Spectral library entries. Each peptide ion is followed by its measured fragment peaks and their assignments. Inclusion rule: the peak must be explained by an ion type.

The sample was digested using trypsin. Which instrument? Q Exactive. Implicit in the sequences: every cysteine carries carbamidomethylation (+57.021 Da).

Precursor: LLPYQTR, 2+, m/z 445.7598
101.072 3 imm. Q
112.087 4 imm. R-NH3
136.076 7 imm. Y
158.093 4 y1-NH3
175.119 13 y1
199.181 30 a2
227.175 4 b2
259.140 3 y2-NH3
276.165 4 y2
389.182 5 internal PYQ
404.225 20 y3
550.257 3 y4-NH3
567.290 49 y4
647.316 3 y5-NH3
664.342 100 y5
P(correct): 0.98